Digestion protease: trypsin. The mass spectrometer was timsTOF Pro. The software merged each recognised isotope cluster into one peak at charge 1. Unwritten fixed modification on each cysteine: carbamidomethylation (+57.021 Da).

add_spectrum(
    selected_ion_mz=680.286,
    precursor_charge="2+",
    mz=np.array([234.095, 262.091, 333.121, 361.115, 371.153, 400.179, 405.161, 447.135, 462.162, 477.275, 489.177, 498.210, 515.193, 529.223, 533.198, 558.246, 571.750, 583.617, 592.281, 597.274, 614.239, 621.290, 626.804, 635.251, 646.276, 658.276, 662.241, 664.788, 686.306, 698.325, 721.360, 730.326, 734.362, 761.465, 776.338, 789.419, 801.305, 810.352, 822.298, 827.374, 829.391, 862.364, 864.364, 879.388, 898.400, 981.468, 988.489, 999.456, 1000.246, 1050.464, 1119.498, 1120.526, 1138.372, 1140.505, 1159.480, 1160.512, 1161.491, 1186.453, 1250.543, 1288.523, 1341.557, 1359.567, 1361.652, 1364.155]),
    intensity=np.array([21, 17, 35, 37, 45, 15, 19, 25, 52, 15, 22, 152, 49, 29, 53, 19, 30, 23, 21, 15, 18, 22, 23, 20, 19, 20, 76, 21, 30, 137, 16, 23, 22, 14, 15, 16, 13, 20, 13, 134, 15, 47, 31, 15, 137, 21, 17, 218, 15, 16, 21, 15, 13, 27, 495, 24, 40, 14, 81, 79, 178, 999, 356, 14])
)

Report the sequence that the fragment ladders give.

The neutral mass calculated from the precursor m/z 680.286 and charge 2+ is 1358.557 Da.

In the y series, reading runs from the C-terminus and begins at water plus a proton (19.018):
y? 498.210: +479.192 = an unresolved gap
y? 698.325: +200.115 = a gap, perhaps L/I + S, or T + V
y? 827.374: +129.049 = E
y? 898.400: +71.026 = A
y? 999.456: +101.056 = T
y? 1159.480: +160.024 = C(+57.02)
y? 1288.523: +129.043 = E
Interval from the last y ion to the full peptide (MH+): 71.04 = A

The b series is read from the N-terminus and starts from a proton (1.007):
b? 361.115: +360.108 = an unresolved gap
b? 462.162: +101.047 = T
b? 533.198: +71.036 = A
b? 662.241: +129.043 = E
b? 862.364: +200.123 = a gap, perhaps L/I + S, or T + V
Step from the last b ion to MH+ less water: 479.19 = an unresolved gap

Partial sequence: AECTAE<gap 200.123><gap 479.192>.

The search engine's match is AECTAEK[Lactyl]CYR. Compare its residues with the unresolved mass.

Gap 200.123 -> K[Lactyl] (200.116)
Gap 479.192 -> C[Carbamidomethyl]YR (479.195)
Calculated mass 1358.559 Da; observed 1358.557 Da.

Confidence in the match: probable, 90%
Annotated peaks: 333.121: a3; 361.115: b3; 462.162: b4; 498.210: y3; 515.193: b5-H2O; 533.198: b5; 662.241: b6; 698.325: y4; 827.374: y5; 862.364: b7; 898.400: y6; 999.456: y7; 1159.480: y8; 1288.523: y9; 1359.567: prec